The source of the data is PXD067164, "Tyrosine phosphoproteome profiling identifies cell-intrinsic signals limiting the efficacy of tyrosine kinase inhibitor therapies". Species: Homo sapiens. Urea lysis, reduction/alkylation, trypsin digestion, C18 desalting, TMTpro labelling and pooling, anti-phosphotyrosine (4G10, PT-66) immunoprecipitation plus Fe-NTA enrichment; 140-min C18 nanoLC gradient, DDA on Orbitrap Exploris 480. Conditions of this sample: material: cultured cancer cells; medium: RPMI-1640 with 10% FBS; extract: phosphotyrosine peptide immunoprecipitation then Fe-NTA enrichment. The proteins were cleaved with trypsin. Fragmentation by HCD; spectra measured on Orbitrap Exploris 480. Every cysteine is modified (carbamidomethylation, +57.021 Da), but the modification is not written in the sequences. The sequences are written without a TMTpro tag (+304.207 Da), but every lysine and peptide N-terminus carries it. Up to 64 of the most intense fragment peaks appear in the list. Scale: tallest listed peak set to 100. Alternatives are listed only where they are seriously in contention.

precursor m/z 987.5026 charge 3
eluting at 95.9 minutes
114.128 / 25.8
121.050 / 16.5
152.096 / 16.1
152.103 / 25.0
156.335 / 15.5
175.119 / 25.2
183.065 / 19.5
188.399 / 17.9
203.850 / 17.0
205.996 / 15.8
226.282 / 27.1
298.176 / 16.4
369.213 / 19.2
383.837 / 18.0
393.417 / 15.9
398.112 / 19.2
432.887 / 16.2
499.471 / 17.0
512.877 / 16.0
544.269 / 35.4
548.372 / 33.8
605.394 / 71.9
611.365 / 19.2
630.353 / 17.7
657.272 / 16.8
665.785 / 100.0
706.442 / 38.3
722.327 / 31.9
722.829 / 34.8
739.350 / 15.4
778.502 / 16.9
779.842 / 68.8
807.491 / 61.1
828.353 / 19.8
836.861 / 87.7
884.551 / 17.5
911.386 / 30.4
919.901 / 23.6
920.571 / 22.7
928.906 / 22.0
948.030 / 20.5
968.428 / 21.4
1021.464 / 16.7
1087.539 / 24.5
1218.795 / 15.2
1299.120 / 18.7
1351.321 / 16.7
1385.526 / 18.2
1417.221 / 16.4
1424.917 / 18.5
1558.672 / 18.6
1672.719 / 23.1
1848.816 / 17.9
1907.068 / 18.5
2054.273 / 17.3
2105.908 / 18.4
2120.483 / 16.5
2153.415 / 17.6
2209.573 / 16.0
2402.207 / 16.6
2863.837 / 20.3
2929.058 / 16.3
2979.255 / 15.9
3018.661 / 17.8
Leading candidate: TSHVENDY(ph)IDNPSLALTTGPK
Confidence: confident, 99%
Precursor error: +1.2 ppm
Backbone bonds with an ion: 12 of 20
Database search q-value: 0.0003
Protein: Protein sprouty homolog 4 (SPRY4, Q9C004)
Protein positions: 45-65
Taxon: Homo sapiens
Assignments:
298.176 → internal PSL
369.213 → internal PSLA
544.269 → b7++
548.372 → y2
605.394 → y3
630.353 → b3
657.272 → b8-NH3++
665.785 → b8++
706.442 → y4
722.327 → b9++
722.829 → b9++ 13C
779.842 → b10++
807.491 → y5
828.353 → b11-NH3++
836.861 → b11++
919.901 → b13-H2O++
920.571 → y6
928.906 → b13++
1087.539 → b7
1558.672 → b10
1672.719 → b11